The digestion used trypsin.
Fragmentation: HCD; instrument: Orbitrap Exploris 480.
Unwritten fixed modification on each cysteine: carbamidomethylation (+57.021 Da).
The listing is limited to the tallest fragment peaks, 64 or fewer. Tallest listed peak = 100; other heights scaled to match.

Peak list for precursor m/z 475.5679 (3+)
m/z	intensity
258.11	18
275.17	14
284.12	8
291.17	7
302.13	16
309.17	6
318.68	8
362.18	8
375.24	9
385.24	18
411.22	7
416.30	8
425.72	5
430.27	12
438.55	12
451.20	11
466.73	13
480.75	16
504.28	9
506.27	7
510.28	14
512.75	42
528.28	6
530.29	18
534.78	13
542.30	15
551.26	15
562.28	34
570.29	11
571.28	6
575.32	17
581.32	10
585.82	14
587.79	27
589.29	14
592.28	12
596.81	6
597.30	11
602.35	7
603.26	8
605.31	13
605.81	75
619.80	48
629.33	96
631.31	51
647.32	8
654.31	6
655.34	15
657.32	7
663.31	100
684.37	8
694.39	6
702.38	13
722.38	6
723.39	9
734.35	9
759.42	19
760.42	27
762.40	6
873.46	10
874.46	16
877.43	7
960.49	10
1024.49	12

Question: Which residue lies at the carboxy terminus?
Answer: That is lysine (K).

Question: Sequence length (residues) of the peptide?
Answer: Residue count: 13.

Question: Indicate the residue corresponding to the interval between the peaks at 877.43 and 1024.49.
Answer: The spacing of 147.06 matches phenylalanine (F), whose residue mass is 147.07.

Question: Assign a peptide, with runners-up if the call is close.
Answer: VSDVFERPGM[Oxidation]SGK
Match probability: 0.99
Alternative assignments: n/a

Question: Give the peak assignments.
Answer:
284.12 → b3-H2O
291.17 → y3
302.13 → b3
480.75 → y9-CH4SO++
512.75 → y9++
528.28 → y6-CH4SO
530.29 → y10-CH4SO++
562.28 → y10++
587.79 → y11-CH4SO++
592.28 → y6
619.80 → y11++
631.31 → y12-CH4SO++
663.31 → y12++
877.43 → y8
960.49 → y9-CH4SO
1024.49 → y9
Another precursor seems to contribute: KKEQDAFAESLR/3 at m/z 474.59, with y3 375.24, y4 504.28, y5 575.32, y6 722.38